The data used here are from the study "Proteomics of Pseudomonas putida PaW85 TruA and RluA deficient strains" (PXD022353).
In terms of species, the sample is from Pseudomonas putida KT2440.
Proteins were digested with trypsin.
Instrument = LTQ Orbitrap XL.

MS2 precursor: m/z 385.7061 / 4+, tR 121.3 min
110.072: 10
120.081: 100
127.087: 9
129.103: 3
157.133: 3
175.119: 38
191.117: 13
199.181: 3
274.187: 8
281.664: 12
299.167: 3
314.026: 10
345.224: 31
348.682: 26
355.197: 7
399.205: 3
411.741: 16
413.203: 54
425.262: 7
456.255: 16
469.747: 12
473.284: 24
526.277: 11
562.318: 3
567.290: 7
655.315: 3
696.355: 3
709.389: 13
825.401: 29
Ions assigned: [(175.119, "y1 +R"), (274.187, "y2 +V"), (345.224, "y3 +A"), (473.284, "y4 +Q"), (696.355, "b6"), (348.682, "b6^2+"), (825.401, "b7 +E"), (413.203, "b7^2+"), (469.747, "b8^2+ +L"), (399.205, "b10^3+ +EQ"), (456.255, "y4-NH3"), (110.072, "imm H"), (120.081, "imm F")]
Peptide: HRPSFAELEQAVR (confidence 99%)
Modifications: none
Elemental formula: C67H106N22O20
Theoretical neutral mass: 1538.7954 Da
Error: -0.1 ppm
Share of listed intensity explained: 74%
Cleavages seen: 7 of 12
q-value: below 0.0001
From protein: Flagellar motor rotation protein (motA, Q88DC2)
Residues: 269-281
Protein's organism: Pseudomonas putida
Precursor neutral mass: 1538.795 Da
Residues whose order the peaks leave open: H1-A6